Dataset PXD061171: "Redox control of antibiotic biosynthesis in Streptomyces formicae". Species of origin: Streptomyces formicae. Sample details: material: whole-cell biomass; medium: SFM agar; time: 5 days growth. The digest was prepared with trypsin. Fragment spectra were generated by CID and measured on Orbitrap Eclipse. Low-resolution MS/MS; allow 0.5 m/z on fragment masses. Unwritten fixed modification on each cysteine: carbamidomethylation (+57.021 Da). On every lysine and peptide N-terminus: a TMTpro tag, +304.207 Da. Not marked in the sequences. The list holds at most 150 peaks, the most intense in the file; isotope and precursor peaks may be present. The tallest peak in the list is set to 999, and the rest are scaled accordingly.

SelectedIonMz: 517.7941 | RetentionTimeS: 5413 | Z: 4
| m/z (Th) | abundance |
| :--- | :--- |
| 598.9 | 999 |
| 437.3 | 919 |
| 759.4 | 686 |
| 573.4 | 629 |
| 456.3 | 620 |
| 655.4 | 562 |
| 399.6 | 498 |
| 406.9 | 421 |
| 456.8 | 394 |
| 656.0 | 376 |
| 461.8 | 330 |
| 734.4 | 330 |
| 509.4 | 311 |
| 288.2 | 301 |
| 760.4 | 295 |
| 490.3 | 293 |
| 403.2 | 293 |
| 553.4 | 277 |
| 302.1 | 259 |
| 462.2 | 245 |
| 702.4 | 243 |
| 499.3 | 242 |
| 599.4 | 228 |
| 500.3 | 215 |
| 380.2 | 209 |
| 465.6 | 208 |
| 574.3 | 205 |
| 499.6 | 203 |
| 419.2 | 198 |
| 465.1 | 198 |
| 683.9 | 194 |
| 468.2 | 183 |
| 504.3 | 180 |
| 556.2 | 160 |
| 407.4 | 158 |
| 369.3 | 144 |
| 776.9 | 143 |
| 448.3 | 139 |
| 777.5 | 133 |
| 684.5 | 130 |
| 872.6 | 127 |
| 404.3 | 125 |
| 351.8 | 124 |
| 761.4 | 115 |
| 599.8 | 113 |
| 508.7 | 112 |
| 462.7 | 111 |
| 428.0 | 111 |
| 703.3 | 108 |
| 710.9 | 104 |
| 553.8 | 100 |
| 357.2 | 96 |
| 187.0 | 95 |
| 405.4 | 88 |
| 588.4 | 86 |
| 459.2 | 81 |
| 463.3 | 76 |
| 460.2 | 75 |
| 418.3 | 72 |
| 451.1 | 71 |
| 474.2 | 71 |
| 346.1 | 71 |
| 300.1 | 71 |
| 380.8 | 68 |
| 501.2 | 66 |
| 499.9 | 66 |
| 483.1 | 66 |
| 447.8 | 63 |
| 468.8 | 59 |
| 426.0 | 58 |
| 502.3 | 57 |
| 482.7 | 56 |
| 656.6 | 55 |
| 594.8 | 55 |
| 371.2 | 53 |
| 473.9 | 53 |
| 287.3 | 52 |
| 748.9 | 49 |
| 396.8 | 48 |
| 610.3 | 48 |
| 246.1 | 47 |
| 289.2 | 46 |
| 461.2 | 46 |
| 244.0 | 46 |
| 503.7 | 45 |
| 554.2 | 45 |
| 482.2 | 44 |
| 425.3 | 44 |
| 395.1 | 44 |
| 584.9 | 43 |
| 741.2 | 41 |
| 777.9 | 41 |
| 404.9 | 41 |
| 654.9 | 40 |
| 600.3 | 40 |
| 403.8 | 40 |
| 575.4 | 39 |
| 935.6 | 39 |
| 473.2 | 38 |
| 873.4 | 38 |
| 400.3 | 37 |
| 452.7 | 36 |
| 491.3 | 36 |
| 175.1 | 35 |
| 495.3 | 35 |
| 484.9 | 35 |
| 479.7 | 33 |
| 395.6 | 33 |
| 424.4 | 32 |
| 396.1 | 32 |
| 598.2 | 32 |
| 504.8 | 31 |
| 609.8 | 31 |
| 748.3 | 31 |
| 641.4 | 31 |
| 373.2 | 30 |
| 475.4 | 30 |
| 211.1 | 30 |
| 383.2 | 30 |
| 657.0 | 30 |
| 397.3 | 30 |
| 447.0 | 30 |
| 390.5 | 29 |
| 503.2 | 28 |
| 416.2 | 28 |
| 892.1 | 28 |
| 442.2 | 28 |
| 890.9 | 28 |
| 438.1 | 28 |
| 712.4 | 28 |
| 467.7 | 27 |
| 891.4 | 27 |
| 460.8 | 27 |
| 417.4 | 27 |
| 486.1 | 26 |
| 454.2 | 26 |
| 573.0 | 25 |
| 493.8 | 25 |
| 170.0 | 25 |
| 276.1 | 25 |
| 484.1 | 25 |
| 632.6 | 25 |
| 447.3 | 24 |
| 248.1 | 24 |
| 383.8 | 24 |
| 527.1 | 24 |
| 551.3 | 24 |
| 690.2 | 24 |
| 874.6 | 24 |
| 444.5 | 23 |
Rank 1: HGLTPILCIGEGLDIR
Probability: 0.99
Modifications: only the fixed ones; Molecular formula: C85[13C]7H155N23[15N]2O26S; Share of listed intensity explained: 30%; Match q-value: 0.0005; Source protein: Triosephosphate isomerase (tpiA, A0A291Q5X7); Species: Streptomyces formicae; Measured neutral mass: 2067.147 Da; Stretches of unproven order: L3-T4, P5-C8, G12-L13
Interpreted peaks: 175.1 = y1; 288.2 = y2; 403.2 = y3; 573.4 = y5; 702.4 = y6; 351.8 = y6++; 759.4 = y7; 380.2 = y7++; 872.6 = y8; 442.2 = b1; 499.3 = b2; 357.2 = b4++; 598.9 = b8++; 655.4 = b9++; 683.9 = b10++; 574.3 = y5 M+1; 703.3 = y6 M+1; 760.4 = y7 M+1; 873.4 = y8 M+1